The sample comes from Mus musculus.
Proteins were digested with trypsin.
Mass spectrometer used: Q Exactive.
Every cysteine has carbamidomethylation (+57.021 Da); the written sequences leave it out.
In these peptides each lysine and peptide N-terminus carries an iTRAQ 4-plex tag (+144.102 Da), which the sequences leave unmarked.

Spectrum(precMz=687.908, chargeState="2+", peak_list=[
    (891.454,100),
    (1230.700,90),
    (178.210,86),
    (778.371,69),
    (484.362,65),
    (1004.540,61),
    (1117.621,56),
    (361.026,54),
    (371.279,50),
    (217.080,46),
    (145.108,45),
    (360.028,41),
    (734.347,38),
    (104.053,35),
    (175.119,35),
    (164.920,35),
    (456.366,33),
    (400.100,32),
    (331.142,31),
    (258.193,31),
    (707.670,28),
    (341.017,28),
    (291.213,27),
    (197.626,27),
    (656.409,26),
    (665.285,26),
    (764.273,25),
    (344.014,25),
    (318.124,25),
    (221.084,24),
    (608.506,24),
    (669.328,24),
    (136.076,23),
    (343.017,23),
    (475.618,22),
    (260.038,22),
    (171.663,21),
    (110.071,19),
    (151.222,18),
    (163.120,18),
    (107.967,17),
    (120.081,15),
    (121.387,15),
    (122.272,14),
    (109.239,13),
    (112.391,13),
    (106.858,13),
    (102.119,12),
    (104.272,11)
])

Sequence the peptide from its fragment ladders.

Precursor m/z 687.908 at 2+ works out to 1373.801 Da neutral mass.

y-ion series, C-terminus onward, starting at 19.018 (water plus a proton):
y1 175.119: +156.101 = R
y? 665.285: +490.166 = an unread stretch
y? 778.371: +113.086 = L/I
y? 891.454: +113.083 = L/I
y? 1004.540: +113.086 = L/I
y? 1117.621: +113.081 = L/I
MH+ - last y ion: 257.19 = L/I with the terminal +144.10

b series (read from the N-terminus; start 1.007, a proton):
b1 258.193: +257.186 = L/I with the terminal +144.10
b2 371.279: +113.086 = L/I
b3 484.362: +113.083 = L/I

The steps fix LLLLL<gap 490.166>R, where a mass stands for residues that they leave open. Each L may be isoleucine.

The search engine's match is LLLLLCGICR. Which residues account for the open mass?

490.166: C[Carbamidomethyl]GIC[Carbamidomethyl], 490.167 by calculation
Whole peptide: calculated 1373.801 Da, measured 1373.801.

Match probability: 99%
Peak labels: 175.119 (y1), 665.285 (y5), 778.371 (y6), 891.454 (y7), 1004.540 (y8), 1117.621 (y9), 258.193 (b1), 371.279 (b2), 484.362 (b3), 318.124 (y2-17), 456.366 (a3), 331.142 (internal LCG), 145.108 (intact tag)